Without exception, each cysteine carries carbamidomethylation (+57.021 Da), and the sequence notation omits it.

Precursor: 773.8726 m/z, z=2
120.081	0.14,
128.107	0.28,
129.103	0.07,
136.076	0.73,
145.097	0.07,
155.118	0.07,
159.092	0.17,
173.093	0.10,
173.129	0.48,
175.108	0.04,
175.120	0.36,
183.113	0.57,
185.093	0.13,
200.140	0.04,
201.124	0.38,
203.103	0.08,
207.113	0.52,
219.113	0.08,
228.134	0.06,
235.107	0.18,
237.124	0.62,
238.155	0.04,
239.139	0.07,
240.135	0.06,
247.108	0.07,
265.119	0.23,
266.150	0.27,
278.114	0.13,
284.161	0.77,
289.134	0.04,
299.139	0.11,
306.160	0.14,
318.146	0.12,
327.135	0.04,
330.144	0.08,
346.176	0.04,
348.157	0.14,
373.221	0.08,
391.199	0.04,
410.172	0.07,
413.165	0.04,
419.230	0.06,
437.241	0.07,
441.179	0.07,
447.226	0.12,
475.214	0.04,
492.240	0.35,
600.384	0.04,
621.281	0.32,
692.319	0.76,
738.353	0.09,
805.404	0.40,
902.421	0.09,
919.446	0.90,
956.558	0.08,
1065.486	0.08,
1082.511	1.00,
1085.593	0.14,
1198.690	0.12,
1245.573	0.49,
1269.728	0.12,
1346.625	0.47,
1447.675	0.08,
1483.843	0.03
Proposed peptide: VTTYYNLAEWMR
P(correct): 99%
Mods: none
Formula: C71H103N17O20S
Share of listed intensity explained: 76%
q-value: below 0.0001
Protein match: SnoaL-like domain-containing protein (Pden_2128, A1B3X6)
Order not fixed by the main ion series: none
Interpreted peaks: immonium Y 136.076 | immonium W 159.092 | a2 173.129 | TT-28 internal 175.108 | y1 175.120 | b2-18 183.113 | TT-18 internal 185.093 | NL-28 internal 200.140 | b2 201.124 | TT internal 203.103 | NL internal 228.134 | TY-28 internal 237.124 | TY-18 internal 247.108 | TY internal 265.119 | YN internal 278.114 | b3-18 284.161 | y2-17 289.134 | YY-28 internal 299.139 | y2 306.160 | YY internal 327.135 | YNL internal 391.199 | YYN internal 441.179 | b4-18 447.226 | y3-17 475.214 | y3 492.240 | y4 621.281 | y5 692.319 | y6 805.404 | y7-17 902.421 | y7 919.446 | y8-17 1065.486 | y8 1082.511 | y9 1245.573 | y10 1346.625 | y11 1447.675

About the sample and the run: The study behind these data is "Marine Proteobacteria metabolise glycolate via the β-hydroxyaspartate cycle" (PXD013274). Species: Paracoccus denitrificans PD1222. Sample conditions: strain: PD1222; material: cells; time: mid-exponential phase; extract: SDS lysate, tryptic peptides (SP3). The protease used was trypsin. Spectra were acquired on Q Exactive.